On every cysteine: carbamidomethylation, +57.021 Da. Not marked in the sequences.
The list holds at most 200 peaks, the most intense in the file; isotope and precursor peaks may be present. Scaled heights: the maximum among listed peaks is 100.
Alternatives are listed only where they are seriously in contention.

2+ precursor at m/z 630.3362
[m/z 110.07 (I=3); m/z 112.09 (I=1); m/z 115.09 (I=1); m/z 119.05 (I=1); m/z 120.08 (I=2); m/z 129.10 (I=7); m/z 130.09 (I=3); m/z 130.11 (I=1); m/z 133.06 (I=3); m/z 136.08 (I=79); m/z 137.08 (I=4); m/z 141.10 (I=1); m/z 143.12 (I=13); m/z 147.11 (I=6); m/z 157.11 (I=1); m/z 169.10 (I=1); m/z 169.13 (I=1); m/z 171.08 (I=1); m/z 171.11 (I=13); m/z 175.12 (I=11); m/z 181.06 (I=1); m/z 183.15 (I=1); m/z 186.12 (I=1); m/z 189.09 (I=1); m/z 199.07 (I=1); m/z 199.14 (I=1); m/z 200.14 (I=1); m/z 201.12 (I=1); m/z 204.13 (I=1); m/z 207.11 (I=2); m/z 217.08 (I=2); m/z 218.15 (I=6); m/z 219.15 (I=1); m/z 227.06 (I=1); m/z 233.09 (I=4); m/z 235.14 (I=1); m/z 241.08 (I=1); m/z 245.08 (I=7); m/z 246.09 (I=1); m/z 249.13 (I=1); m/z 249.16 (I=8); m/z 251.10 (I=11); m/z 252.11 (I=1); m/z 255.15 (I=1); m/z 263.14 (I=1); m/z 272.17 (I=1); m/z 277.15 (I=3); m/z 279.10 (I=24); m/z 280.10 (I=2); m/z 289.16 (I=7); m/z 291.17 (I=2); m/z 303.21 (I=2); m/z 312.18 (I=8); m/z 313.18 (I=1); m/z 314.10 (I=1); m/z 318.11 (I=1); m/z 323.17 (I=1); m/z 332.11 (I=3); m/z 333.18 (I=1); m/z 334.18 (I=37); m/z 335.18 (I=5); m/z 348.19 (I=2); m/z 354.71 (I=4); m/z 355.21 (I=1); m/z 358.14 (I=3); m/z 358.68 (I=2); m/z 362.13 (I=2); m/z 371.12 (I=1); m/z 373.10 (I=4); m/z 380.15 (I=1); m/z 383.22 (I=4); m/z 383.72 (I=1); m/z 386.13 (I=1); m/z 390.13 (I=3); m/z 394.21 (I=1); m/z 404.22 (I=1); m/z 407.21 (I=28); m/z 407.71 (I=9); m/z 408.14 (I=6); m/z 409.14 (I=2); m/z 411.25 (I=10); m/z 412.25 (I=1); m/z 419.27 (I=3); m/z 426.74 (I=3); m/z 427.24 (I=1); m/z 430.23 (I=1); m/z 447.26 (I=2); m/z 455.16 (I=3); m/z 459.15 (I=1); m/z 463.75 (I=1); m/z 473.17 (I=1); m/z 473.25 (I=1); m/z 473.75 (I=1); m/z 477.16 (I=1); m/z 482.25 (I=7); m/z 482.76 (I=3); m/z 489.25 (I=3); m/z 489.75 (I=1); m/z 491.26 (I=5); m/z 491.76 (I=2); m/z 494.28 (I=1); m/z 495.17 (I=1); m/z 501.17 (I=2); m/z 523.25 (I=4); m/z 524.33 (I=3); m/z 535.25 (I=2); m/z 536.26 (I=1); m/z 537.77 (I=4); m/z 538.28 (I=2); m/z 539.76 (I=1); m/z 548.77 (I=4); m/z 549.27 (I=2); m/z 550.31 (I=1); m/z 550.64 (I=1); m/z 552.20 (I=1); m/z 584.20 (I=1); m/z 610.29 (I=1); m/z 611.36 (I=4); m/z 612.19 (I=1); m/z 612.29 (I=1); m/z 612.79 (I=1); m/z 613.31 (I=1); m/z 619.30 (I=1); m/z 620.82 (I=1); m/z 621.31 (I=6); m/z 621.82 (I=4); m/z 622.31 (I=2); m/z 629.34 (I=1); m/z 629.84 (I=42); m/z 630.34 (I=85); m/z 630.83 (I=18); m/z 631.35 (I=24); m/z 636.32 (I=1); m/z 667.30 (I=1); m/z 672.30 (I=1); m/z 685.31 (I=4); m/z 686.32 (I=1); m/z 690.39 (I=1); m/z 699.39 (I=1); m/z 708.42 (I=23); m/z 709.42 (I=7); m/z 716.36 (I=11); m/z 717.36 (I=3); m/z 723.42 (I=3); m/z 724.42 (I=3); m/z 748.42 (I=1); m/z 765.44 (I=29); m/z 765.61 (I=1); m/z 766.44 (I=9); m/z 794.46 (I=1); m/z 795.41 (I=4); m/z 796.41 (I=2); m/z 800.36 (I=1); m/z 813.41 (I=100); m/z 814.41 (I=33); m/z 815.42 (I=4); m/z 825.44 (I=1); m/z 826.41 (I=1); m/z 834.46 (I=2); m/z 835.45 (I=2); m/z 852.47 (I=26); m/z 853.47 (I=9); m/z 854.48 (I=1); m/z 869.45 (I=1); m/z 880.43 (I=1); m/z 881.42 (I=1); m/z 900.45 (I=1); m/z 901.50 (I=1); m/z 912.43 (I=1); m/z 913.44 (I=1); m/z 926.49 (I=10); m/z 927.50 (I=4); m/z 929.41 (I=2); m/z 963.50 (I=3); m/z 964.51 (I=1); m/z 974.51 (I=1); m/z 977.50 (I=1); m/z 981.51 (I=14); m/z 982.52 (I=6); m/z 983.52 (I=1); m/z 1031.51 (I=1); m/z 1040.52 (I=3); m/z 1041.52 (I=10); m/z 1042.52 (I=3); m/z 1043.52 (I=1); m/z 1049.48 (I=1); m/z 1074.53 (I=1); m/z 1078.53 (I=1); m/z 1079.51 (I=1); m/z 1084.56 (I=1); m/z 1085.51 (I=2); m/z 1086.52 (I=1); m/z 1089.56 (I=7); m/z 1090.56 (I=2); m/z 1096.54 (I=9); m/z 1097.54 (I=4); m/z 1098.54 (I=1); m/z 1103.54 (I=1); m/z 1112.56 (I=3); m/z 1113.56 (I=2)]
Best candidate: AVYLPPQAESGK - 99%
Molecular formula: C57H90N14O18
Calculated mass: 1258.6558 Da
Precursor error: +1.7 ppm
Bonds covered: 8 of 11
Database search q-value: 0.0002
Protein: S-formylglutathione hydrolase (Esd, Q9R0P3)
Location: 33-44
Residues the ladder does not order: A1-V2, Q7-E9
Ion assignments: 147.11 -> y1; 204.13 -> y2; 291.17 -> y3; 619.30 -> y6; 716.36 -> y7; 358.68 -> y7^2; 813.41 -> y8; 407.21 -> y8^2; 926.49 -> y9; 463.75 -> y9^2; 1089.56 -> y10; 171.11 -> b2; 334.18 -> b3; 447.26 -> b4; 129.10 -> y1-18; 130.09 -> y1-17; 186.12 -> y2-18; 1096.54 -> b11-17; 143.12 -> a2; 419.27 -> a4; 630.34 -> parent^2; 189.09 -> ES-28 internal; 199.07 -> ES-18 internal; 217.08 -> ES internal; 235.14 -> VY-28 internal; 249.16 -> YL-28 internal; 263.14 -> VY internal; 277.15 -> YL internal; 323.17 -> PPQ internal; 523.25 -> PPQAE internal; 610.29 -> PPQAES internal; 136.08 -> imm Y; 130.11 -> y1-18 13C; 137.08 -> imm Y 13C; 335.18 -> b3 13C; 407.71 -> y8^2 13C; 717.36 -> y7 13C; 814.41 -> y8 13C; 815.42 -> y8 13C2; 927.50 -> y9 13C; 1090.56 -> y10 13C; 1097.54 -> b11-17 13C; 1098.54 -> b11-17 13C2

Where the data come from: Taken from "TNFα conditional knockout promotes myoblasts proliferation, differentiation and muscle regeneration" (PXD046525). The sample under study is from Mus musculus. Experimental condition: material: primary myoblasts; genotype: floxed control (Tnf flox); time: 2 days differentiation; extract: cytoplasmic protein fraction. The proteins were cleaved with trypsin. The spectra come from Orbitrap Exploris 480, and fragmentation was by HCD.